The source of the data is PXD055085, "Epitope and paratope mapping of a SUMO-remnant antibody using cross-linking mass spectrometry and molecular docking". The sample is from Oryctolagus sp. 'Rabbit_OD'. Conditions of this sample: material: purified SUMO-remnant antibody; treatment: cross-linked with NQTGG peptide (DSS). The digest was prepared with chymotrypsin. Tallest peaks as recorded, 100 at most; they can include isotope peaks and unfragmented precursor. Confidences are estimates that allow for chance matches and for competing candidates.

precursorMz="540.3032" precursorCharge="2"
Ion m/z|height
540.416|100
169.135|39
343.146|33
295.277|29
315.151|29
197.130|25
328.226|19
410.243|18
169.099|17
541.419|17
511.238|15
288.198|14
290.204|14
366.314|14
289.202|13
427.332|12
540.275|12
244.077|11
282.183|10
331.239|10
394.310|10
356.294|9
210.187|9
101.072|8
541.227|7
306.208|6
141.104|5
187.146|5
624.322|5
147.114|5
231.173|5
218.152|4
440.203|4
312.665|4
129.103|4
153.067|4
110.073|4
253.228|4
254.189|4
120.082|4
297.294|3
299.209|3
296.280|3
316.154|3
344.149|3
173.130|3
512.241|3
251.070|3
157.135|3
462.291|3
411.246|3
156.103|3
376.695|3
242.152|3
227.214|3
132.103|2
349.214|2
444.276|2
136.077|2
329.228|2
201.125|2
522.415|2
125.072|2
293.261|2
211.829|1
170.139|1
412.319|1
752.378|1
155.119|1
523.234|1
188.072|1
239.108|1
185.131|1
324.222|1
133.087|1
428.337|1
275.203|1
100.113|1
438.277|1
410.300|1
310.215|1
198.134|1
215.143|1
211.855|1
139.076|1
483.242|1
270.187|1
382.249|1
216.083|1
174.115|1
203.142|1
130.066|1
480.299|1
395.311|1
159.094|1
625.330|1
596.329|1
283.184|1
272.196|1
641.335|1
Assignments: 132.103: y_1+ +L | 231.173: y_2+ +V | 328.226: y_3+ +P | 244.077: b_2+ +(+26.02)-C(+57.02)G | 343.146: b_3+ +V | 440.203: b_4+ +P | 511.238: b_5+ +A | 624.322: b_6+ +I | 752.378: b_7+ +Q | 310.215: y_3-H2O+ | 438.277: y_4-H2O+ | 216.083: a_2+ | 315.151: a_3+ | 483.242: a_5+ | 596.329: a_6+ | 282.183: internal PAI | 410.243: internal PAIQ | 101.072: imm(Q) | 283.184: internal PAI isotope | 316.154: a_3+ isotope | 329.228: y_3+ isotope | 344.149: b_3+ isotope | 411.246: internal PAIQ isotope | 512.241: b_5+ isotope | 625.330: b_6+ isotope
Putative peptide: (+26.02)-C(+57.02)GVPAIQPVL
ID confidence: 90%
Modified residues: an acetaldehyde adduct on the N-terminus and carbamidomethylation on C1
Precursor error: +6.8 ppm
Matched intensity: 28%
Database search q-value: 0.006
Residues whose order the peaks leave open: C1-G2